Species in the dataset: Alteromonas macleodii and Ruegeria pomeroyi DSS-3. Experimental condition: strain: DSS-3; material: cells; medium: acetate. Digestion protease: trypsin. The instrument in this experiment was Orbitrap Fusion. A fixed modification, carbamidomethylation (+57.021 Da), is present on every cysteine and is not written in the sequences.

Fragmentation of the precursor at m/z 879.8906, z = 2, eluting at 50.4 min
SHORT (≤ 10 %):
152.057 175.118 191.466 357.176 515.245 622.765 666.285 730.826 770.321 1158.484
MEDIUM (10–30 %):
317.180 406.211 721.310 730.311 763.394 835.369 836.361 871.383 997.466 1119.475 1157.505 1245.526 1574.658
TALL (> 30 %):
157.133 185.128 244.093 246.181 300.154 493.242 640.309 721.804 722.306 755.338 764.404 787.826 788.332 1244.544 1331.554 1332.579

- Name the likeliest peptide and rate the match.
  AIDQSSCNKDFSCVK - almost certain, 99%

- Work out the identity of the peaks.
  m/z 157.133: a2+
m/z 1331.554: y11+
m/z 185.128: b2+
m/z 1244.544: y10+
m/z 788.332: y13++ M+1
m/z 244.093: DQ internal
m/z 640.309: y5+
m/z 787.826: y13++
m/z 493.242: y4+
m/z 246.181: y2+
m/z 755.338: y6+
m/z 722.306: y12-NH3++ M+1
m/z 721.804: y12-NH3++
m/z 300.154: b3+
m/z 1157.505: y9+
m/z 1574.658: y13+
m/z 835.369: y14-H2O++
m/z 871.383: precursor-NH3++
m/z 406.211: y3+
m/z 1119.475: b10+
m/z 721.310: y12-H2O++
m/z 730.311: y12++
m/z 997.466: y8+
m/z 666.285: y11++
m/z 357.176: IDQ internal
m/z 515.245: b5+
m/z 622.765: y10++

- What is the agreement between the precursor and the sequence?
  With a calculated m/z of 879.8929, the error comes to -2.6 ppm.

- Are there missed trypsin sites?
  Uncut after K9; total 1.

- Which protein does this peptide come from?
  Pyruvate ferredoxin/flavodoxin oxidoreductase family protein (SPO1873, Q5LS95, Ruegeria pomeroyi), residues 662 to 676.